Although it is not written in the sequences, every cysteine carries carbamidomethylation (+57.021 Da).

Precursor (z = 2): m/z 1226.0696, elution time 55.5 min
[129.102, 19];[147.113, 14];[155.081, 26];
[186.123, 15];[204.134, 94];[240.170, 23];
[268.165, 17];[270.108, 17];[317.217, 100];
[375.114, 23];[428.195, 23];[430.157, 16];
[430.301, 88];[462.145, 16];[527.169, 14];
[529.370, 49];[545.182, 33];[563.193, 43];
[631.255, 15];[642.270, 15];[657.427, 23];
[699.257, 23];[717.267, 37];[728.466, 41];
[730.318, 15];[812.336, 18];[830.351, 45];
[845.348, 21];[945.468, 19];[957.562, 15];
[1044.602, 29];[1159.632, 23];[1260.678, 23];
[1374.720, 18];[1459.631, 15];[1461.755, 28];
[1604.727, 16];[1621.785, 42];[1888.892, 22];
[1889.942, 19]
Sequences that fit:
* TSGSDDPGICSNTDSTQAQVLLGK (almost certain)
Modified residues: only the fixed ones
Formula: C98H163N29O42S
Precursor error: +0.6 ppm
Explained intensity: 82%
Protein: EH domain-binding protein 1 (EHBP1, Q8NDI1)
Residues: 663-686
Stretches of unproven order: T1-D6, P7-G8, T16-Q17
Fragment matches: [(147.113, "y1"), (204.134, "y2"), (317.217, "y3"), (430.301, "y4"), (529.370, "y5"), (657.427, "y6"), (728.466, "y7"), (957.562, "y9"), (1044.602, "y10"), (1159.632, "y11"), (1260.678, "y12"), (1374.720, "y13"), (1461.755, "y14"), (1621.785, "y15"), (563.193, "b6"), (717.267, "b8"), (830.351, "b9"), (129.102, "y1-18"), (186.123, "y2-18"), (430.157, "b5-18"), (545.182, "b6-18"), (699.257, "b8-18"), (812.336, "b9-18"), (155.081, "internal PG"), (268.165, "internal PGI"), (270.108, "internal DPG"), (375.114, "internal GSDD"), (428.195, "internal PGIC")]

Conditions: Sample origin: Homo sapiens. Conditions of this sample: clinical group: histologically normal; time: adult; material: testis; extract: basic reversed-phase peptide fractionation; method: basic reversed-phase fractionation, LTQ Orbitrap Elite; fraction: 02. Proteins were digested with trypsin. The experiment used HCD for fragmentation.